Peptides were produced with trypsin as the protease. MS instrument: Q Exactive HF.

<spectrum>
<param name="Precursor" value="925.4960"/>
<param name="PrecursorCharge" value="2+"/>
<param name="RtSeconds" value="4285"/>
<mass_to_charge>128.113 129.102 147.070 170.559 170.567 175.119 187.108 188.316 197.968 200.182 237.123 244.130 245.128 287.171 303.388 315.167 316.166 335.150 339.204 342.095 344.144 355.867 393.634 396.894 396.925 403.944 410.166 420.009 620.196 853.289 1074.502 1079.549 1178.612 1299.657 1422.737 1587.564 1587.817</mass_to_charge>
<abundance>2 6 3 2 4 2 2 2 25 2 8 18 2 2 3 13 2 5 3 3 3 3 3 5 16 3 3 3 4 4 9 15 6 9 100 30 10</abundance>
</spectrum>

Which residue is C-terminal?
Residue: arginine (R).

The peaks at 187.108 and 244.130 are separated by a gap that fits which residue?
The observed gap, 57.022, agrees with the residue mass of glycine (G), 57.021.

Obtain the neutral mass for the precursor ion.
The value is 1848.977 Da, the product of (m/z − 1.00728) and 2.

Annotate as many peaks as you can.
175.119 y1, 187.108 b2, 244.130 b3, 245.128 PF internal, 287.171 a4, 315.167 b4, 335.150 y2, 339.204 GAIP internal, 1079.549 y9, 1178.612 y10, 1422.737 y12

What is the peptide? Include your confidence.
SVGAIPFVTTVTTQLC[+57.0215]R
Confidence: secure

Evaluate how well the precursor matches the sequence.
Since the calculated m/z is 925.4957, the error works out to +0.4 ppm.

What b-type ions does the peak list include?
b2, b3 and b4.

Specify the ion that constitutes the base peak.
m/z: 1422.737 | Ion: y12 | Description: the last 12 residues (PFVTTVTTQLCR), charge 1+